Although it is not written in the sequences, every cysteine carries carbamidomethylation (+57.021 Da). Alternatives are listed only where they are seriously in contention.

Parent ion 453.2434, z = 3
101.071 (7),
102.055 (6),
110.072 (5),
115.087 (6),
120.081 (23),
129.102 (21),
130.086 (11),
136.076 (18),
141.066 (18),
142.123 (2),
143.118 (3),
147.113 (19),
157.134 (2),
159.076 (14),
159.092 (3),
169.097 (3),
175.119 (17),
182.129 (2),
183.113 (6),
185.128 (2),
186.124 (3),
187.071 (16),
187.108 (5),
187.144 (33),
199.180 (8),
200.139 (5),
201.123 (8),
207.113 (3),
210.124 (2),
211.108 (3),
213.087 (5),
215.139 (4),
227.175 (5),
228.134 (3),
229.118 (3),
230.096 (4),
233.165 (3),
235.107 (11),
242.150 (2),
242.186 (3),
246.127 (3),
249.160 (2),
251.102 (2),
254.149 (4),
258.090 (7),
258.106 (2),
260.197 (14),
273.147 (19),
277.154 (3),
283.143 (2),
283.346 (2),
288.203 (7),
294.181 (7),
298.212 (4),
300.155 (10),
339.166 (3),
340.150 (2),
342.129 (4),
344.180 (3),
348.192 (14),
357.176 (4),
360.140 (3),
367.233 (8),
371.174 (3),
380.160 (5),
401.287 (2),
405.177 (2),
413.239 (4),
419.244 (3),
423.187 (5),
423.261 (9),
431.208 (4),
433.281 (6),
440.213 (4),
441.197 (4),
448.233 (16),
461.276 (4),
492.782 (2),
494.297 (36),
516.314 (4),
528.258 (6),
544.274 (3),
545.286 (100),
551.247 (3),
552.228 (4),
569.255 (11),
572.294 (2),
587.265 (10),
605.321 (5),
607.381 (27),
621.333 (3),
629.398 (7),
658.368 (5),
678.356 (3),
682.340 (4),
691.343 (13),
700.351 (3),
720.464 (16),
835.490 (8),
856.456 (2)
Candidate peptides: {"QVETELLPCLR": 0.99}
Theoretical neutral mass: 1356.7071 Da | Bonds covered: 8 of 10 | Protein: Aldo-keto reductase family 7, member A3 (aflatoxin aldehyde reductase) (akr7a3, A0A8P4GHN6) | Location: 205-215 | Organism: Dicentrarchus labrax
Peak annotations:
y1: 175.119
y2: 288.203
y3: 448.233
y4: 545.286
y4^2: 273.147
y5: 658.368
b2: 228.134
b3: 357.176
b5: 587.265
b6: 700.351
y3-17: 431.208
y4-17: 528.258
b2-18: 210.124
b2-17: 211.108
b3-18: 339.166
b3-17: 340.150
b4-18: 440.213
b4-17: 441.197
b5-18: 569.255
b6-18: 682.340
a1: 101.071
a2: 200.139
int. ETE-18: 342.129
int. TEL: 344.180
int. ETE: 360.140
int. LPC: 371.174
immonium E: 102.055
Another precursor seems to contribute: ADLIAYLK, 2+, precursor 453.77. Ions: y1 147.113, b2 187.071, y2 260.197, b3 300.155, b4 413.239, y3 423.261, y4 494.297, y5 607.381, y6 720.464, y7 835.490

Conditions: The sample material stems from Dicentrarchus labrax. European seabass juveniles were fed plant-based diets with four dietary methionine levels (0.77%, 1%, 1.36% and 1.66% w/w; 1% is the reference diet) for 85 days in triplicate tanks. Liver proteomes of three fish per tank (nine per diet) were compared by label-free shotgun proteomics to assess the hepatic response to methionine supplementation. Sample details: material: liver; time: 85 days of feeding. Peptides were generated by digestion with trypsin. The mass spectrometer was Q Exactive.